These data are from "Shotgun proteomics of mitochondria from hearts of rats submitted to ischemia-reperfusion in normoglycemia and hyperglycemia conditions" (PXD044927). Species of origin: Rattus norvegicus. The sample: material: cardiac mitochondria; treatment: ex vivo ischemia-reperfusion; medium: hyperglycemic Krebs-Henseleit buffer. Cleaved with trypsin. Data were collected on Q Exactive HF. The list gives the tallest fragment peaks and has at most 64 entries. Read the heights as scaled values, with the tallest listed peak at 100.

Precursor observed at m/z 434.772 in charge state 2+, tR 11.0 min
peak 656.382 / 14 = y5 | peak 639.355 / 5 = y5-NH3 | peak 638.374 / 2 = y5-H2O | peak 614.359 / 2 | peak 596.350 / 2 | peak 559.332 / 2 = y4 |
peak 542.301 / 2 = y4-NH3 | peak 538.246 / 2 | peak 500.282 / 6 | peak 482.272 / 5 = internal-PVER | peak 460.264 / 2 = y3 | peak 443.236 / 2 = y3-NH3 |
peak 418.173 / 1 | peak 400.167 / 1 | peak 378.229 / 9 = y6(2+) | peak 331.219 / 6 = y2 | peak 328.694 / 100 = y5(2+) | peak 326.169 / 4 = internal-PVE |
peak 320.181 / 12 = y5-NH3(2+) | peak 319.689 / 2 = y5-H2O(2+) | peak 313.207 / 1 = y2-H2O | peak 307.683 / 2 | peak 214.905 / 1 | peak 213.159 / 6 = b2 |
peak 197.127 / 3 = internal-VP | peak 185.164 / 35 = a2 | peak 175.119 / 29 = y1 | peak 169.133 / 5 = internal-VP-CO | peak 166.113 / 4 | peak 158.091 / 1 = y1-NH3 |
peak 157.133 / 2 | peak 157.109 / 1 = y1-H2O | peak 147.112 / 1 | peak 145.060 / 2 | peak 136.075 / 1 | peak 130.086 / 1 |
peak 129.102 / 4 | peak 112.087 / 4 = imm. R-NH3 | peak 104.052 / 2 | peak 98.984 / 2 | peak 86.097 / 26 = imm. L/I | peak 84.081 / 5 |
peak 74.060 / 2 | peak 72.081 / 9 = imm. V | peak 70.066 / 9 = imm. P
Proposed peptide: LVPVERR (confidence 99%)
PTMs: none
Monoisotopic mass: 867.5290 Da
Bond coverage: 6 of 6
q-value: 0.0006
Organism: Rattus norvegicus
Neutral mass: 867.529 Da